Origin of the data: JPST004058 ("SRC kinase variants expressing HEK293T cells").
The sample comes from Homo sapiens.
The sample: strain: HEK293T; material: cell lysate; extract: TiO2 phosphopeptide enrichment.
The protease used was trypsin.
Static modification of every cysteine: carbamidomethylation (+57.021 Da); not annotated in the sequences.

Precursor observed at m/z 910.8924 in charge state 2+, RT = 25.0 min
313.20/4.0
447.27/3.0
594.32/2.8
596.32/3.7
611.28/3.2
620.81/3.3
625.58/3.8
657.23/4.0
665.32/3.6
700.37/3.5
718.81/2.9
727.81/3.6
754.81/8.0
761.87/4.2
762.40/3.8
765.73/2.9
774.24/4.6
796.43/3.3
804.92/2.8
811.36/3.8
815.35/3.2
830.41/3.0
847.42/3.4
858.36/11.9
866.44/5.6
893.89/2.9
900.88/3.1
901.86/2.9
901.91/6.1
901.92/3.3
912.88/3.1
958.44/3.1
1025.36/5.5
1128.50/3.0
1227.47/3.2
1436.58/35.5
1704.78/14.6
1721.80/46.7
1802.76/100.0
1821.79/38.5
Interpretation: EALAPNSLS[Phospho]PS[Phospho]PQGHR
Confidence: 0.85
Runners-up: EALAPNS[Phospho]LSPS[Phospho]PQGHR 0.05
The peaks do not settle the modification site.
Chemical formula: C70H115N23O30P2 | Calculated monoisotopic mass: 1819.7655 Da | Cleavages seen: 5 of 15 | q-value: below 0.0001 | Observed mass: 1819.770 Da | Residues the ladder does not order: E1-A4, P5-N6, S7-L8, P10-S11, P12-R16
Peak assignments (first sequence): 1436.58 y12 | 858.36 y7 | 1025.36 y8 | 761.87 y14-H3PO4²⁺ | 596.32 b6 | 665.32 b7-H2O | 796.43 b8 | 1227.47 b11 | 594.32 y5